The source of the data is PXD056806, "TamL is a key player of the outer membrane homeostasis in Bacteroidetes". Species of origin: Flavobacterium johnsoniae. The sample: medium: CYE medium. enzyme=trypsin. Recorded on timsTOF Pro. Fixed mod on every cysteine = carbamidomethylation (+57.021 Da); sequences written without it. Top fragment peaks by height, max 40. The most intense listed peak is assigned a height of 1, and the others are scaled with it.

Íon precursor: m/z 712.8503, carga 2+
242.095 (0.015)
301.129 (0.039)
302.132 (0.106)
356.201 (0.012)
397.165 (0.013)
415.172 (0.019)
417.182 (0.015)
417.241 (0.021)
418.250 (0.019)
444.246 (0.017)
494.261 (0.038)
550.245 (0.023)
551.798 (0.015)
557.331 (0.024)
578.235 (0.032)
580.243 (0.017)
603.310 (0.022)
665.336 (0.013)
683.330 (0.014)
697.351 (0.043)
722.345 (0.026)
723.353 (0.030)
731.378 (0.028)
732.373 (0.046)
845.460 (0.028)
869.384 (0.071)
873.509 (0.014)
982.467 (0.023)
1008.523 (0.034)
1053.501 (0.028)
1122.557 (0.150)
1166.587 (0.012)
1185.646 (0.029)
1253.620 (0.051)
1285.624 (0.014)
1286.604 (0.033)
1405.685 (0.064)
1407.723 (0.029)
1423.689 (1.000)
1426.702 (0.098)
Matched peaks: y6 732.373, y7 845.460, y8 1008.523, y9 1122.557, b3 417.182, b4 580.243
Leading candidate: (+42.01)-M(+15.99)INYIHIDGYK (90%)
Precursor mass error: +3.8 ppm | Explained intensity: 12% | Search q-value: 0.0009 | Protein: ATPase-like protein (Fjoh_3708, A5FDJ0) | Location: 1-11 | Organism: Flavobacterium johnsoniae | Neutral mass: 1423.686 Da
Likely interfering peptide: TASLAIM(+15.99)NNPSYK, 2+, precursor 713.35. Ions: b5 444.246, y4 494.261, b6 557.331, y7 869.384, y8 982.467, y10 1166.587, y11 1253.620